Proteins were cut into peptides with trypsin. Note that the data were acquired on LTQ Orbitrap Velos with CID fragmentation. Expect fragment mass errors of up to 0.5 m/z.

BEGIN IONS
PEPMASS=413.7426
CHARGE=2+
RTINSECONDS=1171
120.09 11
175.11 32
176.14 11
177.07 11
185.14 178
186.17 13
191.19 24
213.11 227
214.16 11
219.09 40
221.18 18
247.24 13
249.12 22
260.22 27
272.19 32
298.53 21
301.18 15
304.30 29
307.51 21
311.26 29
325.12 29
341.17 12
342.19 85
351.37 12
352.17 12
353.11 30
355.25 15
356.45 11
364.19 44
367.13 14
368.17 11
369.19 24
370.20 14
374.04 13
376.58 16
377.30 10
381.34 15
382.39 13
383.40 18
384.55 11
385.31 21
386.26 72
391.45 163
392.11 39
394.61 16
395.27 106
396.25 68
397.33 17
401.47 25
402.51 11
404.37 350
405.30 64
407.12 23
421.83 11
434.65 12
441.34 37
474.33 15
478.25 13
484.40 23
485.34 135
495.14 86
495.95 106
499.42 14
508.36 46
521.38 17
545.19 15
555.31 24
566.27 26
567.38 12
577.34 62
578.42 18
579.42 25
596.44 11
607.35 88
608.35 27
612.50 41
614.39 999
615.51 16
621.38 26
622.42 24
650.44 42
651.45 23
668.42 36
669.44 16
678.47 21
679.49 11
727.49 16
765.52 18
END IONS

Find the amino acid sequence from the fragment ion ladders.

A precursor at m/z 413.7426 with charge 2+ means a neutral mass of 825.471 Da.

y series, C-terminal end first, starting from the mass of water plus a proton (19.018):
y1 175.11: +156.09 = R
y2 272.19: +97.08 = P
y3 386.26: +114.07 = N
y4 485.34: +99.08 = V
y5 614.39: +129.05 = E
MH+ minus the last y ion: 212.09 = a gap, perhaps D + P, or L/I + V

We read the b series from the N-terminus, starting from a proton (1.007):
b2 213.11: +212.10 = a gap, perhaps D + P, or L/I + V
b3 342.19: +129.08 = E
b4 441.34: +99.15 = V
b5 555.31: +113.97 = N
Subtract the last b ion from the whole peptide (MH+, less water): 253.16 = a gap, perhaps P + R

These singly charged ions give only part of the sequence: [gap 212.10]EVNPR.

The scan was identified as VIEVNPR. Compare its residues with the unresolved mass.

212.10: VI, 212.152 by calculation
The whole peptide comes to 825.471 Da, against 825.471 measured.

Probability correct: 0.99
Ion assignments: 175.11 -> y1, 185.14 -> a2, 213.11 -> b2, 272.19 -> y2, 342.19 -> b3, 364.19 -> y6²⁺, 369.19 -> y3-NH3, 386.26 -> y3, 404.37 -> parent-H2O²⁺, 441.34 -> b4, 485.34 -> y4, 555.31 -> b5, 614.39 -> y5, 615.51 -> y5 M+1